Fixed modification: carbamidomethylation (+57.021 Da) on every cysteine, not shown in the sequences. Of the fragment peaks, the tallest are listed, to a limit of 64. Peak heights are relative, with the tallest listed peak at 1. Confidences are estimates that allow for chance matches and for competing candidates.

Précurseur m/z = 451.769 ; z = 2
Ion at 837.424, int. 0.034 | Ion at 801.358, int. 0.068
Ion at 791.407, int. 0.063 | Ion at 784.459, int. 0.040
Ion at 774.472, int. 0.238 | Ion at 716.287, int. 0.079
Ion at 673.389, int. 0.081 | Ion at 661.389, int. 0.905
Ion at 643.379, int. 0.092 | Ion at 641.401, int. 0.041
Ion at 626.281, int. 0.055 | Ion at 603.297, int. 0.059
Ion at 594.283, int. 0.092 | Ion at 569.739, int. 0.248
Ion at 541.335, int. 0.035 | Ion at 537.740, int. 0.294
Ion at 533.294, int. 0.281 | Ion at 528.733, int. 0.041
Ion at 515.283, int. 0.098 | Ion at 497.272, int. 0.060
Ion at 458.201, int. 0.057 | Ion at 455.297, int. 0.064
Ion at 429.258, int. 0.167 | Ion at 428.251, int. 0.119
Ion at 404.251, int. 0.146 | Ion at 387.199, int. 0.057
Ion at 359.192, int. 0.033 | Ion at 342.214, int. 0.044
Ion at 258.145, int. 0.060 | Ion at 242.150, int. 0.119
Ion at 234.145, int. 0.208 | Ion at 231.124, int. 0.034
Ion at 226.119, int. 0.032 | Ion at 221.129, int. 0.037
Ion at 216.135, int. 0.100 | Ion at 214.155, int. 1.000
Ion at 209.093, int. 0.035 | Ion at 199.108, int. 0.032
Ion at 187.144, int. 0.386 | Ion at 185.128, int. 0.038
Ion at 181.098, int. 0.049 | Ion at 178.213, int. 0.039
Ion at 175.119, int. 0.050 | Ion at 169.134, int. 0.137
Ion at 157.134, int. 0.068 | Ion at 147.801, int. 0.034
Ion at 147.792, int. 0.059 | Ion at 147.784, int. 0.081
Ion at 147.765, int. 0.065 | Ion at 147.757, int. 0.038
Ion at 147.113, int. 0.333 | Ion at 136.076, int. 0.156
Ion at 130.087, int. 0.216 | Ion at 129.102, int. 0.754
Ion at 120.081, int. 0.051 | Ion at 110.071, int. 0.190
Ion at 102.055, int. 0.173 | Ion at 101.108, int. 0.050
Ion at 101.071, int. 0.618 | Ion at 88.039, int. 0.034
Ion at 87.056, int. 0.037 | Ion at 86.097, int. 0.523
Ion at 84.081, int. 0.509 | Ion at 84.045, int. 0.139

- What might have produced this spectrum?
  1. LQKN(+0.98)AISK	secure, 99%

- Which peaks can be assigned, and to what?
  214.155 -> a2, 661.389 -> y6, 129.102 -> y1-H2O, 101.071 -> Q immonium, 86.097 -> L/I immonium, 84.081 -> K-NH3 immonium, 147.113 -> y1, 533.294 -> y5, 130.087 -> y1-NH3, 234.145 -> y2, 84.045 -> Q-NH3 immonium, 242.150 -> b2, 428.251 -> internal KN(+0.98)AI, 216.135 -> y2-H2O, 515.283 -> y5-H2O, 643.379 -> y6-H2O, 258.145 -> y5-H2O++, 101.108 -> K immonium

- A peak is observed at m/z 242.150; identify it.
  You are looking at b2 at m/z 242.150, which corresponds to the first 2 residues (LQ), charge 1+.

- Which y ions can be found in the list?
  y1, y2, y5 and y6.

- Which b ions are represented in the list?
  b2.

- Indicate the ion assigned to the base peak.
  Ion: a2. m/z: 214.155. Corresponds to the first 2 residues (LQ), charge 1+, minus CO.